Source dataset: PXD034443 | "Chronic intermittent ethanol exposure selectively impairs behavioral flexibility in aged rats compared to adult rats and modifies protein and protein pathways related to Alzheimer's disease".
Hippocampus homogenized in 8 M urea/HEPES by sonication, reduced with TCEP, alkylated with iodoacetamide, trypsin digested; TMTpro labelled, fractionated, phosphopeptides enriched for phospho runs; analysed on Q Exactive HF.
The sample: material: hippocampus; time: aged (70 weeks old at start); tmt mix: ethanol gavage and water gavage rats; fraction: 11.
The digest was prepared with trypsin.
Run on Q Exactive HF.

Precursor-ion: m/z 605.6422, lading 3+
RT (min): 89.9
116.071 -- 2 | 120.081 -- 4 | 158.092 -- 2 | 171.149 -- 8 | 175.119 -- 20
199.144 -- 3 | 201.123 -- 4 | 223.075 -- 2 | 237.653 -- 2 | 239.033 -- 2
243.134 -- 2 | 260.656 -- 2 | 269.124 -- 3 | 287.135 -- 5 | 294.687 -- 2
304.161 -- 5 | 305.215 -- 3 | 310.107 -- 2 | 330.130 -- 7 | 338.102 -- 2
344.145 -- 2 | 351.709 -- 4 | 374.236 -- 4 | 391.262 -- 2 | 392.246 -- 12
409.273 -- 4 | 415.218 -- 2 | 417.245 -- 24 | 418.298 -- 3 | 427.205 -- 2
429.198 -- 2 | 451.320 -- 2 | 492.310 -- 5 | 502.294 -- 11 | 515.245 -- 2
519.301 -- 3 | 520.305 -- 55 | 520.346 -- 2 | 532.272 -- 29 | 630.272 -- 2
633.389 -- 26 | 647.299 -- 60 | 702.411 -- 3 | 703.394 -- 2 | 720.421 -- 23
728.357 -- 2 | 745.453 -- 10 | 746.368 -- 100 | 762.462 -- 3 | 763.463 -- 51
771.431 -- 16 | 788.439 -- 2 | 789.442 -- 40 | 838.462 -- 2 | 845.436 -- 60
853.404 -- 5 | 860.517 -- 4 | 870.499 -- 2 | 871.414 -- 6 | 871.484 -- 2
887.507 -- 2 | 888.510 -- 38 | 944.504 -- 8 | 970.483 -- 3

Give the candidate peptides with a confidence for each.
[TMTpro]-SQLSC[Trioxidation]VVVDDIER [90%]

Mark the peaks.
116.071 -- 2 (unassigned) | 120.081 -- 4 (unassigned) | 158.092 -- 2 (y1-NH3+) | 171.149 -- 8 (internal VV-CO) | 175.119 -- 20 (y1+)
199.144 -- 3 (internal VV) | 201.123 -- 4 (internal LS) | 223.075 -- 2 (unassigned) | 237.653 -- 2 (unassigned) | 239.033 -- 2 (internal SC[Trioxidation])
243.134 -- 2 (internal IE) | 260.656 -- 2 (unassigned) | 269.124 -- 3 (unassigned) | 287.135 -- 5 (y2-NH3+) | 294.687 -- 2 (unassigned)
304.161 -- 5 (y2+) | 305.215 -- 3 (cleaved tag) | 310.107 -- 2 (unassigned) | 330.130 -- 7 (internal VDD) | 338.102 -- 2 (internal SC[Trioxidation]V)
344.145 -- 2 (internal DDI) | 351.709 -- 4 (unassigned) | 374.236 -- 4 (unassigned) | 391.262 -- 2 (unassigned) | 392.246 -- 12 (b1+)
409.273 -- 4 (unassigned) | 415.218 -- 2 (unassigned) | 417.245 -- 24 (y3+) | 418.298 -- 3 (unassigned) | 427.205 -- 2 (unassigned)
429.198 -- 2 (internal VVDD) | 451.320 -- 2 (unassigned) | 492.310 -- 5 (a2+) | 502.294 -- 11 (b2-H2O+) | 515.245 -- 2 (y4-NH3+)
519.301 -- 3 (unassigned) | 520.305 -- 55 (b2+) | 520.346 -- 2 (unassigned) | 532.272 -- 29 (y4+) | 630.272 -- 2 (y5-NH3+)
633.389 -- 26 (b3+) | 647.299 -- 60 (y5+) | 702.411 -- 3 (b4-H2O+) | 703.394 -- 2 (b4-NH3+) | 720.421 -- 23 (b4+)
728.357 -- 2 (y6-H2O+) | 745.453 -- 10 (unassigned) | 746.368 -- 100 (y6+) | 762.462 -- 3 (unassigned) | 763.463 -- 51 (unassigned)
771.431 -- 16 (unassigned) | 788.439 -- 2 (unassigned) | 789.442 -- 40 (unassigned) | 838.462 -- 2 (unassigned) | 845.436 -- 60 (y7+)
853.404 -- 5 (b5-H2O+) | 860.517 -- 4 (unassigned) | 870.499 -- 2 (unassigned) | 871.414 -- 6 (b5+) | 871.484 -- 2 (unassigned)
887.507 -- 2 (unassigned) | 888.510 -- 38 (unassigned) | 944.504 -- 8 (y8+) | 970.483 -- 3 (b6+)